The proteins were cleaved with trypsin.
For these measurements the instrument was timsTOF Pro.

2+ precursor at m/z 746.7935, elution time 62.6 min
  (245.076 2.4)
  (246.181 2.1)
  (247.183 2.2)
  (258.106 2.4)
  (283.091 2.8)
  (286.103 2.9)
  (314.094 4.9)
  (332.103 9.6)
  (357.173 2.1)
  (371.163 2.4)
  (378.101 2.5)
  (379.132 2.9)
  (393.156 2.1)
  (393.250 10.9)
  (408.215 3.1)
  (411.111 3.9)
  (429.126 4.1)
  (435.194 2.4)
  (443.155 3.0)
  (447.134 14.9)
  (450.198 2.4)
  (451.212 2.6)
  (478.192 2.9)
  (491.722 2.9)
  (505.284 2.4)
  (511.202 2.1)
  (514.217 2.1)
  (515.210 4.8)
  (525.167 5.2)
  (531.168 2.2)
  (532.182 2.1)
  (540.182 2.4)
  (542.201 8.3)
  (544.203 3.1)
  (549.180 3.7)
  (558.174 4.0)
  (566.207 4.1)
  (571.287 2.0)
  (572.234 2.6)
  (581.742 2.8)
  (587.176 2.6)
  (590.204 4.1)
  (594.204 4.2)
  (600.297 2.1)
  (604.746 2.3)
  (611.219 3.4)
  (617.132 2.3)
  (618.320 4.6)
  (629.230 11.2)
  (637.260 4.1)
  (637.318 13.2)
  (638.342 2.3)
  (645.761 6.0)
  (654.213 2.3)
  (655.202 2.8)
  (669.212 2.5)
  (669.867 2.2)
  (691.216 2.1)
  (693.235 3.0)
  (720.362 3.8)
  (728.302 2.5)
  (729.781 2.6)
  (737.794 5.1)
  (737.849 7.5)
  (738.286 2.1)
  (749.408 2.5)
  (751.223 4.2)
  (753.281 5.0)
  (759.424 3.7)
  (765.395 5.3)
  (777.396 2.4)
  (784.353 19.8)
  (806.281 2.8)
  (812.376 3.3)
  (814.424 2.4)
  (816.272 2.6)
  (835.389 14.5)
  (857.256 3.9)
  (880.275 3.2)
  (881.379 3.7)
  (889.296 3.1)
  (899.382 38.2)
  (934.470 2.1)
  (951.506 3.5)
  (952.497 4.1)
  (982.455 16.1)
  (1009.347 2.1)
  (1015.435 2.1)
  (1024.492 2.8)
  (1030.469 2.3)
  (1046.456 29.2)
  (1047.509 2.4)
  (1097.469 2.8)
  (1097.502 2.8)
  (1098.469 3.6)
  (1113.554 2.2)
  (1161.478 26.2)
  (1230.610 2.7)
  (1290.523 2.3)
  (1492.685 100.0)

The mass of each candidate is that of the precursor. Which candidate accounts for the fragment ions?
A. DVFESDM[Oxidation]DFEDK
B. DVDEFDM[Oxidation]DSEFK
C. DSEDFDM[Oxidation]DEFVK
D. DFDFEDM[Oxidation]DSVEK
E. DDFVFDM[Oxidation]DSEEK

C
For the b and y ions, the match counts are 1 for A, 0 for B, 13 for C, 0 for D and 0 for E.

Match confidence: 0.99
Assigned peaks:
246.181,y2
314.094,b3-H2O
332.103,b3
393.250,y3
429.126,b4-H2O
447.134,b4
450.198,y7^2+
515.210,y8-NH3^2+
525.167,internal DFDM[Oxidation]
566.207,a5
572.234,y9-H2O^2+
594.204,b5
637.260,y10-NH3^2+
637.318,y5
645.761,y10^2+
691.216,b6-H2O
720.362,y6-CH4SO
737.794,parent-H2O^2+
738.286,parent-NH3^2+
784.353,y6
835.389,y7-CH4SO
881.379,y7-H2O
899.382,y7
982.455,y8-CH4SO
1046.456,y8
1161.478,y9
1290.523,y10